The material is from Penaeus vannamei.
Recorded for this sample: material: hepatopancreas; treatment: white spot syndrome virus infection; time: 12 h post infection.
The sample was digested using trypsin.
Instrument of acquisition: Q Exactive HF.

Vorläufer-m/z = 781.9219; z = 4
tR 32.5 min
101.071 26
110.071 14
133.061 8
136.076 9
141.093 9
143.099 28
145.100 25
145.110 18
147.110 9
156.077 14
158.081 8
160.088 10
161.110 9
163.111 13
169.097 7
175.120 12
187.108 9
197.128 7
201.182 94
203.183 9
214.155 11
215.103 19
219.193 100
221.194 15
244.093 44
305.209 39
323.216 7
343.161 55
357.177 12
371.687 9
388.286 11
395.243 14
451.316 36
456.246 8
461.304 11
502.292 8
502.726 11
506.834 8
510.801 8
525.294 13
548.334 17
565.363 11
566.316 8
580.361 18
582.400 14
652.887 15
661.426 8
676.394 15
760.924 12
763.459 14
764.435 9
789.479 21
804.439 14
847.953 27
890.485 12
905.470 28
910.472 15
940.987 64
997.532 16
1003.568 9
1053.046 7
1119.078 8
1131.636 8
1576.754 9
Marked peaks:
y1 +K(itraq8): 451.316
y2 +E: 580.361
y3^2 +K(itraq8): 506.834
y5^2 +YE: 652.887
y7^2 +SE: 760.924
y8^2 +S: 804.439
y9^2 +S: 847.953
y10^2 +D: 905.470
y11^2 +A: 940.987
y12^2 +I: 997.532
y14^2 +DQ: 1119.078
y15^3 +K(itraq8): 890.485
b2 +VD: 215.103
b3 +Q: 343.161
b4 +I: 456.246
b6 +K(itraq8)D: 1003.568
b6^2: 502.292
b7 +Q: 1131.636
b7^2: 566.316
y13-NH3^2: 1053.046
a2: 187.108
internal DQI: 357.177
internal K(itraq8)DQ: 676.394
internal DQIK(itraq8): 789.479
Imm-Q: 101.071
Imm-Y: 136.076
Potential peptides:
1. VDQIK(itraq8)DQIADSSSEYEK(itraq8)EK(itraq8) (prob. 99%)
Modified residues: an iTRAQ 8-plex tag on K5, an iTRAQ 8-plex tag on K17 and an iTRAQ 8-plex tag on K19
Chemical formula: C114[13C]21H222N33[15N]3O47
Calculated monoisotopic mass: 3123.6704 Da
Intensity explained: 41%
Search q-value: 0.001
Observed mass: 3123.658 Da
Order not fixed by the main ion series: V1-D2, S13-E14, Y15-E16